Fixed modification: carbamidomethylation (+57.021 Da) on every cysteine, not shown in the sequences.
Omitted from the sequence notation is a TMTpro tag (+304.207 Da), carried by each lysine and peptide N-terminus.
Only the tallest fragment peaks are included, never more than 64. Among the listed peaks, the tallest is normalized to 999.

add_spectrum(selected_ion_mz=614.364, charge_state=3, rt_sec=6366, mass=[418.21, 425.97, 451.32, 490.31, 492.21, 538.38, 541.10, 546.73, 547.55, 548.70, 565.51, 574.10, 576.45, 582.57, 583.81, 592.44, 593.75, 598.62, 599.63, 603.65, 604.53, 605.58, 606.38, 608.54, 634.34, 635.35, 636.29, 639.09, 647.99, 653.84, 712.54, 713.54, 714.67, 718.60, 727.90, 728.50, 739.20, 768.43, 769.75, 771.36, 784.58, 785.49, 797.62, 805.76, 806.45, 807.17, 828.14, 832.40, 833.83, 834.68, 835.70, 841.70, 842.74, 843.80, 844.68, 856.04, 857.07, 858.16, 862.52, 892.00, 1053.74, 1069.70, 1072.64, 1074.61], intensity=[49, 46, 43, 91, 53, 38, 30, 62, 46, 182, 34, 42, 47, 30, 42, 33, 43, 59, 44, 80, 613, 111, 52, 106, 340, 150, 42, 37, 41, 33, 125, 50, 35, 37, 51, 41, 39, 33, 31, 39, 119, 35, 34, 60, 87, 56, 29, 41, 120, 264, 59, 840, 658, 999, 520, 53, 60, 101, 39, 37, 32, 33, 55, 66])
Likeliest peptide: IKELDSCLVR [99%]
Taxon: Homo sapiens
Annotated peaks: 418.21 [b1]; 490.31 [b3++]; 604.53 [b5++]; 608.54 [parent-H2O+++]; 634.34 [y5]; 635.35 [y5 iso1]; 712.54 [y9++]; 784.58 [b8++]; 833.83 [b9++]; 862.52 [y7]

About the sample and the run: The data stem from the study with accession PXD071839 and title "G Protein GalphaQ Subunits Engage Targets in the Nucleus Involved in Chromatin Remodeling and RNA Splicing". The sample derives from Homo sapiens. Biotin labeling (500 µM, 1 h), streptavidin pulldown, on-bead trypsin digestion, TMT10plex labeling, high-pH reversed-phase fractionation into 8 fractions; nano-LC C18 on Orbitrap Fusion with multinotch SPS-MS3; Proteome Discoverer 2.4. The sample: strain: HEK293A; material: cells; extract: streptavidin pulldown of biotinylated proteins; multiplexed conditions: Galphaq(Q209L)-TurboID, Galphaq(wild type)-TurboID, TurboID-CaaX control. The peptides result from digestion with trypsin. Peptides were fragmented with CID and the spectra were recorded on Orbitrap Fusion. The fragment scans are low resolution (about ±0.5 m/z).